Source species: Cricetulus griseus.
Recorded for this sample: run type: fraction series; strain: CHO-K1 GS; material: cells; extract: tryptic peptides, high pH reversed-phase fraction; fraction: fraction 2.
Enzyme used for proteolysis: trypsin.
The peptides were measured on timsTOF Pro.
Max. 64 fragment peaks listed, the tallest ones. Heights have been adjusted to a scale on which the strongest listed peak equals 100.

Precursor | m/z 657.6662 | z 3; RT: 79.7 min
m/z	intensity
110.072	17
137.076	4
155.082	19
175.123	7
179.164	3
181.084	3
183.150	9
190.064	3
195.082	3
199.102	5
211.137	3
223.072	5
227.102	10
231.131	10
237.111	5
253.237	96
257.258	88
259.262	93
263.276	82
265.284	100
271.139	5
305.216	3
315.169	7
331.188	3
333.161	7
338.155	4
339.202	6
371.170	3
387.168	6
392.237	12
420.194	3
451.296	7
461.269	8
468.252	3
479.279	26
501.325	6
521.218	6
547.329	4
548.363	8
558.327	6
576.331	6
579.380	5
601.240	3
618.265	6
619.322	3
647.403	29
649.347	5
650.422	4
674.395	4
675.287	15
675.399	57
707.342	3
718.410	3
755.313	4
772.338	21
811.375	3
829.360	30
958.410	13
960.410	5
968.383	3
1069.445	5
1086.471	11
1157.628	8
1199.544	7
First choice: (+304.21)-SSPVPLQEGPGPEGC(+57.02)R (confidence 99%)
PTMs: a TMTpro tag on the N-terminus and carbamidomethylation on C15; Chemical formula: C77[13C]7H136N22[15N]2O28S; Monoisotopic mass: 1969.9852 Da; Precursor mass error: -4.3 ppm; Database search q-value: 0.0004; Order taken from the database: S1-S2, E13-R16
Fragment annotation:
y4: 521.22
y5: 618.27
y6: 675.29
y7: 772.34
y8: 829.36
y9: 958.41
y10: 1086.47
y11: 1199.54
b2: 479.28
b3: 576.33
b4: 675.40
y5-NH3: 601.24
y7-NH3: 755.31
y10-NH3: 1069.45
b2-H2O: 461.27
b3-H2O: 558.33
a4: 647.40
internal-PLQ: 339.20
tag ion: 305.22